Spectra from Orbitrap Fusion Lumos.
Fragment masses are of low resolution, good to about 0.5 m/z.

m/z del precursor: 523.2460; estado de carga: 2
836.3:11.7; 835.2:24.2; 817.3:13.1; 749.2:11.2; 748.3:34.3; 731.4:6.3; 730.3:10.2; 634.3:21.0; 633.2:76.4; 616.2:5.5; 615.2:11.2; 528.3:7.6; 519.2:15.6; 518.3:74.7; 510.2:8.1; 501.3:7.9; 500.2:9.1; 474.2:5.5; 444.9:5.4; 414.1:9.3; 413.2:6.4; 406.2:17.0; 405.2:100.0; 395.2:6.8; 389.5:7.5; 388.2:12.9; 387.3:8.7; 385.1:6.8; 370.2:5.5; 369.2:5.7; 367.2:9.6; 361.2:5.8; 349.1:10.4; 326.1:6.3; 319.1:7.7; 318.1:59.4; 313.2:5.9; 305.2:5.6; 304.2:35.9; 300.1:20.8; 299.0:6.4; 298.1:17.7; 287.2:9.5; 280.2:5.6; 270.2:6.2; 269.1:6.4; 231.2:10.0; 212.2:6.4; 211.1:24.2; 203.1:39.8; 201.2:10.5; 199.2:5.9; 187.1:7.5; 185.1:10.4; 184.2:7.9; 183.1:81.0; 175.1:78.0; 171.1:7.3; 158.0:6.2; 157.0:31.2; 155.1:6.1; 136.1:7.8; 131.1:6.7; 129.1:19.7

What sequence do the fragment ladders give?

In neutral form, the 2+ precursor at m/z 523.2460 has a mass of 1044.477 Da.

The y series is read from the C-terminus and starts from water plus a proton (19.018):
y1 175.1: +156.1 = R
y2 304.2: +129.1 = E
y3 405.2: +101.0 = T
y4 518.3: +113.1 = L/I
y5 633.2: +114.9 = D
y6 748.3: +115.1 = D
y7 835.2: +86.9 = S
Taking the last y ion from MH+ leaves 210.3 = perhaps L/I + P (order unknown)

b-ion series, N-terminus onward, starting at 1.007 (a proton):
b2 211.1: +210.1 = perhaps L/I + P (order unknown)
b3 298.1: +87.0 = S
b4 413.2: +115.1 = D
b5 528.3: +115.1 = D

From these steps alone: [210.1 Da]SDDLTER. L is written for L/I.

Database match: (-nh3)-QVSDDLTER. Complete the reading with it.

Gap 210.1 -> (-nh3)-QV (210.100)
Its calculated mass is 1044.472 Da, and the precursor gives 1044.477.

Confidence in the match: firm, 99%
Fragment annotation:
| m/z | ion |
|---|---|
| 157.0 | y1-18 |
| 175.1 | y1 |
| 183.1 | a2 |
| 211.1 | b2 |
| 280.2 | b3-18 |
| 287.2 | y2-17 |
| 298.1 | b3 |
| 304.2 | y2 |
| 385.1 | a4 |
| 388.2 | y3-17 |
| 395.2 | b4-18 |
| 405.2 | y3 |
| 406.2 | y3 isotope |
| 413.2 | b4 |
| 500.2 | y4-18 |
| 510.2 | b5-18 |
| 518.3 | y4 |
| 519.2 | y4 isotope |
| 528.3 | b5 |
| 633.2 | y5 |
| 634.3 | y5 isotope |
| 730.3 | y6-18 |
| 731.4 | y6-18 isotope |
| 748.3 | y6 |
| 749.2 | y6 isotope |
| 817.3 | y7-18 |
| 835.2 | y7 |
| 836.3 | y7 isotope |